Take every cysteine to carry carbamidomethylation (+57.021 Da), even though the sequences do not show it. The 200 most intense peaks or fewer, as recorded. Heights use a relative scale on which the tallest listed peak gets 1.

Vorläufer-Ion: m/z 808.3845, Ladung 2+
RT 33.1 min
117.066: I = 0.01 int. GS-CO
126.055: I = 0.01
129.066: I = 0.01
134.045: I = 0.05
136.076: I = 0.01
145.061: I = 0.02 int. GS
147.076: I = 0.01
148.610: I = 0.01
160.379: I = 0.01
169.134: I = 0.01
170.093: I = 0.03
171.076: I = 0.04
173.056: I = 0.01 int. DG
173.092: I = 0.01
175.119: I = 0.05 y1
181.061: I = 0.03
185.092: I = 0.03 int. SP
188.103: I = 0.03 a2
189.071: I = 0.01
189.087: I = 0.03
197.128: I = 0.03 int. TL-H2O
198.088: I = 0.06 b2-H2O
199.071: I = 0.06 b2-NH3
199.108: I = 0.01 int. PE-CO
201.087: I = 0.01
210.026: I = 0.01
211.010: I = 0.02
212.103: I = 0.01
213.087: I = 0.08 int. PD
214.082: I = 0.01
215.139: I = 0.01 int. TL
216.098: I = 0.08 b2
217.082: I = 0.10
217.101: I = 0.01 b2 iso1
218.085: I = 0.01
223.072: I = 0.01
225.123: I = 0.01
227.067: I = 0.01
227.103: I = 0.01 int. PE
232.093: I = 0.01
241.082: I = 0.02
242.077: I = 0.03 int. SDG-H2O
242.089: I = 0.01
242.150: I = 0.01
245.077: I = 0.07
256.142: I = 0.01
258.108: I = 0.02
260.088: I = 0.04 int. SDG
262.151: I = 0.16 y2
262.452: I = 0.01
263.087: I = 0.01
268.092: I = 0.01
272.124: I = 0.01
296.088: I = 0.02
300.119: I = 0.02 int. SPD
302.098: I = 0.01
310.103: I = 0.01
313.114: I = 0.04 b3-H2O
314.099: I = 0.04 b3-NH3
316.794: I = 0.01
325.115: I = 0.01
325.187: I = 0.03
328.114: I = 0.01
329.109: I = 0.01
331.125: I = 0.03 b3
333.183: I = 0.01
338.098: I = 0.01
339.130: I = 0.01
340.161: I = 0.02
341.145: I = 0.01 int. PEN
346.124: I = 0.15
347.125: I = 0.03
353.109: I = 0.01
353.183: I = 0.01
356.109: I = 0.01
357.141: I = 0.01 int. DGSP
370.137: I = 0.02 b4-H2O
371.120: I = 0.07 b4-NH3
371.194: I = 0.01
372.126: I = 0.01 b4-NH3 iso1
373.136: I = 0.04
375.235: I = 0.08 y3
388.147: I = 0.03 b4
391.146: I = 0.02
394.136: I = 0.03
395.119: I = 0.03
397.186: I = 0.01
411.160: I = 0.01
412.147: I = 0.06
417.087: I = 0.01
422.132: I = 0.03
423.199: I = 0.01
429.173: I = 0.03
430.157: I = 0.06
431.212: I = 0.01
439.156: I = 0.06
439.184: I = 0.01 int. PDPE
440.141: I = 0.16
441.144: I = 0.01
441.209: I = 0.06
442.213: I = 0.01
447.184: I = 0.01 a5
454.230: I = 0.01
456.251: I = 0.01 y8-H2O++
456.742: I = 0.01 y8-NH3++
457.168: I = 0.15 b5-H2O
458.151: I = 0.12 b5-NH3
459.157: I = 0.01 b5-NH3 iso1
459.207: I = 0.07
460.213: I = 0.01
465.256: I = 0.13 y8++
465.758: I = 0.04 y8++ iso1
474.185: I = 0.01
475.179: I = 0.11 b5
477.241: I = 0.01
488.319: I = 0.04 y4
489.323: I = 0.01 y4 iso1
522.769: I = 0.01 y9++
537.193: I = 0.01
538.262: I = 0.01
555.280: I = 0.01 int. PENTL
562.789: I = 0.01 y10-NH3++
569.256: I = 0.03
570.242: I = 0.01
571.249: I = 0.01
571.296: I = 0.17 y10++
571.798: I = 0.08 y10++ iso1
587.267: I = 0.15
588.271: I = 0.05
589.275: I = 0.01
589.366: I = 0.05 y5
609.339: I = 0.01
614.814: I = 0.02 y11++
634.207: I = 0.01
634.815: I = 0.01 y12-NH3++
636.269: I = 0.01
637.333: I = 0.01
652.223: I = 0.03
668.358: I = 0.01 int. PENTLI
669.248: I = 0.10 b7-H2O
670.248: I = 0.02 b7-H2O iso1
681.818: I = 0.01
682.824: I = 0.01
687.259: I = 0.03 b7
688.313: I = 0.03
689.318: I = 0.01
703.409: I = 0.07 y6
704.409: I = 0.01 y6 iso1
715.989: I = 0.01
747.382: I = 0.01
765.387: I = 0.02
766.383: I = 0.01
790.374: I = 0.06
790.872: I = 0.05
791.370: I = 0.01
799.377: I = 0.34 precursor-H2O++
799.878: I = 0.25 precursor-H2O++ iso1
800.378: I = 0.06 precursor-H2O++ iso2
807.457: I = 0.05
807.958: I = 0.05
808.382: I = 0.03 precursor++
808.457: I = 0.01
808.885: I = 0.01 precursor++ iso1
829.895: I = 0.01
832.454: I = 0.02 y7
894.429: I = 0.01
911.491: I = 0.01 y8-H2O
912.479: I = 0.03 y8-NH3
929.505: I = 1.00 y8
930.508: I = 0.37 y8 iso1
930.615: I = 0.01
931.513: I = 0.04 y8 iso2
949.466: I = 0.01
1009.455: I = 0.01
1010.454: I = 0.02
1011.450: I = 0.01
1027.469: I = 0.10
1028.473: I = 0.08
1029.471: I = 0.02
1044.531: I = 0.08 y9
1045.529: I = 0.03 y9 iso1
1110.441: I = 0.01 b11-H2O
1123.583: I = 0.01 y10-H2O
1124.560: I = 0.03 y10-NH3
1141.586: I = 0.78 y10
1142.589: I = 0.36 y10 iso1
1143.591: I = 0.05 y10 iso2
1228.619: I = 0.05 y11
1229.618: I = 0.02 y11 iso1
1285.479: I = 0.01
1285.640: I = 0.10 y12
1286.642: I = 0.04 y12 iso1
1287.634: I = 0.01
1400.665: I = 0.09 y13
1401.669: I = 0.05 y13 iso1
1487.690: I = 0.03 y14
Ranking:
1) QSDGSPDPENTLISR | firm, 99%
Molecular formula: C65H106N20O28; Calculated monoisotopic mass: 1614.7485 Da; Precursor error: +3.7 ppm; Explained intensity: 70%; Bond coverage: 14 of 14; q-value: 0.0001; Order not shown by the fragments: none

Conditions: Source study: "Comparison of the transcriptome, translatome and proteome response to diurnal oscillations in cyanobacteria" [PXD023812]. Derived from Synechocystis sp. PCC 6803 substr. GT-I. The peptides result from digestion with trypsin. Instrument: Q Exactive HF, HCD.